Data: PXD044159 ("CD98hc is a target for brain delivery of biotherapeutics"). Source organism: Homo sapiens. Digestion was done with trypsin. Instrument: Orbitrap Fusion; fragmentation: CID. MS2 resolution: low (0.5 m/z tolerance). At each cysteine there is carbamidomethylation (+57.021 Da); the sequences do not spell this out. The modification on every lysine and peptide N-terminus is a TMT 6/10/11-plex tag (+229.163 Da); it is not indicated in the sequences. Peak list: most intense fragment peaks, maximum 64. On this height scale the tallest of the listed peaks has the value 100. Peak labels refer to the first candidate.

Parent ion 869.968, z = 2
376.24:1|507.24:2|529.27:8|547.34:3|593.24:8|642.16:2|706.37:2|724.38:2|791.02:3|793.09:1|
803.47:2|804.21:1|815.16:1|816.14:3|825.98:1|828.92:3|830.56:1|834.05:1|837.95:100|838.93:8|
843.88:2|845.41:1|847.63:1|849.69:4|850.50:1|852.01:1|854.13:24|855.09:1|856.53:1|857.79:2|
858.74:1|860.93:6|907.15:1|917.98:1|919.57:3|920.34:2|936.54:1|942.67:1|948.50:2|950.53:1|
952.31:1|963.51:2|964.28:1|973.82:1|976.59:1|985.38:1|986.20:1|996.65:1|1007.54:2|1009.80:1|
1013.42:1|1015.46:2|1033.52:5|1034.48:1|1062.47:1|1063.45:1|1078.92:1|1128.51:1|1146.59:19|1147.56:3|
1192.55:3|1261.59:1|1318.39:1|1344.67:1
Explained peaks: 547.34 [y5], 1033.52 [y9], 1146.59 [y10], 593.24 [b3], 706.37 [b4], 1192.55 [b8], 529.27 [y5-18], 919.57 [y8-17], 1015.46 [y9-18], 860.93 [precursor-18(2+)], 1034.48 [y9 13C], 1147.56 [y10 13C]
Top candidate: TM[Oxidation]DLPFLEASTLR, probability 99%
PTMs: oxidation on M2 | Formula: C74[13C]4H128N17[15N]O24S | Theoretical neutral mass: 1737.9174 Da | Bond coverage: 3 of 12 | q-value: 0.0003 | Source protein: 1-phosphatidylinositol 4,5-bisphosphate phosphodiesterase gamma-1 (PLCG1, P19174) | Protein positions: 227-239 | Protein's organism: Homo sapiens | Order not shown by the fragments: T1-D3, P5-E8, A9-R13